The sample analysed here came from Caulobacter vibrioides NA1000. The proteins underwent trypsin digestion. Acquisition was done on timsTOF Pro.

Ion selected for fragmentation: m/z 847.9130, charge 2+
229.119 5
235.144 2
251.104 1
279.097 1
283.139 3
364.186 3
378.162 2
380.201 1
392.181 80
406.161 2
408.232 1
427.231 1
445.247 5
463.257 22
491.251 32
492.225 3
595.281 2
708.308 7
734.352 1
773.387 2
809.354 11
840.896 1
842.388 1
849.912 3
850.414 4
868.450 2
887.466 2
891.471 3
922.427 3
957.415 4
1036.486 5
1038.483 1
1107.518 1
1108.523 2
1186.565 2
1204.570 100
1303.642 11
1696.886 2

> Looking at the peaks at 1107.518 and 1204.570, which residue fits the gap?
With a residue mass of 97.053, proline (P) matches the gap of 97.052.

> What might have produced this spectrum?
- LDYVPANITSEEDTK (secure, 99%)

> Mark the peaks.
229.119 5 b2
235.144 2 ?
251.104 1 internal-DY-28
279.097 1 internal-DY
283.139 3 internal-PAN
364.186 3 a3
378.162 2 ?
380.201 1 ?
392.181 80 b3
406.161 2 ?
408.232 1 ?
427.231 1 ?
445.247 5 ?
463.257 22 a4
491.251 32 b4
492.225 3 y4
595.281 2 ?
708.308 7 y6
734.352 1 ?
773.387 2 b7
809.354 11 y7
840.896 1 ?
842.388 1 ?
849.912 3 ?
850.414 4 ?
868.450 2 b8-18
887.466 2 ?
891.471 3 ?
922.427 3 y8
957.415 4 ?
1036.486 5 y9
1038.483 1 ?
1107.518 1 y10
1108.523 2 y10 M+1
1186.565 2 b11-17
1204.570 100 y11
1303.642 11 y12
1696.886 2 ?

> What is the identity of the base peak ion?
The annotation at m/z 1204.570 is y11, which stands for the last 11 residues (PANITSEEDTK), charge 1+.

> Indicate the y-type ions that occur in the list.
y4, y6, y7, y8, y9, y10, y11 and y12.